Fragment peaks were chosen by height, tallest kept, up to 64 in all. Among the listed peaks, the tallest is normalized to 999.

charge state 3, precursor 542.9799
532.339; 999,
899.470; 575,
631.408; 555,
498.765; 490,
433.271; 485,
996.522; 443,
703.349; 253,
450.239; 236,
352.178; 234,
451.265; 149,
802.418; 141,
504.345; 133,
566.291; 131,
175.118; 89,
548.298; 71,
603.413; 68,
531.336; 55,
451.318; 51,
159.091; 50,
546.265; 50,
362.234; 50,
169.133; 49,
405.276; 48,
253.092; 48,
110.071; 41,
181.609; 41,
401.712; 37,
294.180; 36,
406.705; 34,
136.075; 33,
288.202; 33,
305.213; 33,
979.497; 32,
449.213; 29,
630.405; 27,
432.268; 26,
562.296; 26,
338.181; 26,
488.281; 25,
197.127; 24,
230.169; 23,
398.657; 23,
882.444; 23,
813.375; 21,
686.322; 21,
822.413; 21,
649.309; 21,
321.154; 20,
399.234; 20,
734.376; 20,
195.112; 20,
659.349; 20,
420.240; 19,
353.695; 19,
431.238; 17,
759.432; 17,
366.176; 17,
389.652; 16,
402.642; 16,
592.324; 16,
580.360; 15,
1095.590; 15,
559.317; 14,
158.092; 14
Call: [TMTpro]-GAVVPPVHDIYR
Assignment confidence: high, 99%
Other candidates: n/a
Molecular formula: C69[13C]7H120N18[15N]2O19
Monoisotopic mass: 1625.9214 Da
Intensity explained: 90%
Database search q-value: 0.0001
From protein: Cleavage stimulation factor subunit 3 (CSTF3, Q12996)
Taxon: Homo sapiens
Fragment assignments:
532.339; 999 = b3,
899.470; 575 = y7,
631.408; 555 = b4,
498.765; 490 = y8^2,
433.271; 485 = b2,
996.522; 443 = y8,
703.349; 253 = y5,
450.239; 236 = y7^2,
352.178; 234 = y5^2,
451.265; 149 = y3,
802.418; 141 = y6,
504.345; 133 = a3,
566.291; 131 = y4,
175.118; 89 = y1,
548.298; 71 = y9^2,
603.413; 68 = a4,
531.336; 55 = unknown,
451.318; 51 = unknown,
159.091; 50 = unknown,
546.265; 50 = PPVHD internal,
362.234; 50 = b1,
169.133; 49 = VP-CO internal,
405.276; 48 = a2,
253.092; 48 = HD internal,
110.071; 41 = H immonium,
181.609; 41 = unknown,
401.712; 37 = y6^2,
294.180; 36 = VPP internal,
406.705; 34 = unknown,
136.075; 33 = Y immonium,
288.202; 33 = unknown,
305.213; 33 = tag ion,
979.497; 32 = y8-NH3,
449.213; 29 = PVHD internal,
630.405; 27 = unknown,
432.268; 26 = unknown,
562.296; 26 = PVHDI internal,
338.181; 26 = y2,
488.281; 25 = unknown,
197.127; 24 = VP internal,
230.169; 23 = unknown,
398.657; 23 = unknown,
882.444; 23 = y7-NH3,
813.375; 21 = unknown,
686.322; 21 = y5-NH3,
822.413; 21 = unknown,
649.309; 21 = unknown,
321.154; 20 = y2-NH3,
399.234; 20 = unknown,
734.376; 20 = unknown,
195.112; 20 = PP internal,
659.349; 20 = PPVHDI internal,
420.240; 19 = unknown,
353.695; 19 = unknown,
431.238; 17 = PPVH internal,
759.432; 17 = unknown,
366.176; 17 = HDI internal,
389.652; 16 = unknown,
402.642; 16 = unknown,
592.324; 16 = unknown,
580.360; 15 = unknown,
1095.590; 15 = y9,
559.317; 14 = unknown,
158.092; 14 = y1-NH3

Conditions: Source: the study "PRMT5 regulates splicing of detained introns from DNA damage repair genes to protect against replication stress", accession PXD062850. Sample: Homo sapiens. Conditions of this sample: material: Merkel cell carcinoma cells. The proteins were cleaved with trypsin. Spectra from Orbitrap Eclipse, fragmentation method HCD.